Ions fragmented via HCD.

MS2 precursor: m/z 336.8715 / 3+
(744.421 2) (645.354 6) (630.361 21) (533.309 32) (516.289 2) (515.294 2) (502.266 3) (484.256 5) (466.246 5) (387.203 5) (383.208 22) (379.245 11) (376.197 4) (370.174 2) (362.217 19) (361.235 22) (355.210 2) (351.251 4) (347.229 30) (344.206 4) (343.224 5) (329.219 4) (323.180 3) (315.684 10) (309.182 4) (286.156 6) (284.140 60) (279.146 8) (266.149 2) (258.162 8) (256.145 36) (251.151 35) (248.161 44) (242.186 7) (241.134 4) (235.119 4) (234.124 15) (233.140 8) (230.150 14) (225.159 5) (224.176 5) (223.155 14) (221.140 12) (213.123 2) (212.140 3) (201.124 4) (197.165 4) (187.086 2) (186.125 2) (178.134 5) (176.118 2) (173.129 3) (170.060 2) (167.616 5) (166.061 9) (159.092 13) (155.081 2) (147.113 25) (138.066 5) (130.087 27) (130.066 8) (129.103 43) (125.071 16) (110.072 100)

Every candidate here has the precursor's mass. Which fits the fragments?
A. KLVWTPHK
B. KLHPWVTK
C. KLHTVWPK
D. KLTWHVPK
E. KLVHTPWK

Choice B (KLHPWVTK). Counting the matched b and y ions gives 2 for A, 8 for B, 5 for C, 2 for D and 3 for E.

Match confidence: 99%
Ion assignments: 147.113 is y1, 248.161 is y2, 347.229 is y3, 533.309 is y4, 630.361 is y5, 315.684 is y5²⁺, 242.186 is b2, 379.245 is b3, 129.103 is y1-H2O, 130.087 is y1-NH3, 230.150 is y2-H2O, 329.219 is y3-H2O, 515.294 is y4-H2O, 224.176 is b2-H2O, 225.159 is b2-NH3, 361.235 is b3-H2O, 362.217 is b3-NH3, 645.354 is b5-NH3, 323.180 is b5-NH3²⁺, 744.421 is b6-NH3, 351.251 is a3, 173.129 is internal VT-CO, 201.124 is internal VT, 223.155 is internal LH-CO, 235.119 is internal HP, 251.151 is internal LH, 256.145 is internal PW-CO, 258.162 is internal WV-CO, 284.140 is internal PW, 286.156 is internal WV, 383.208 is internal PWV, 387.203 is internal WVT, 484.256 is internal PWVT, 110.072 is imm. H, 159.092 is imm. W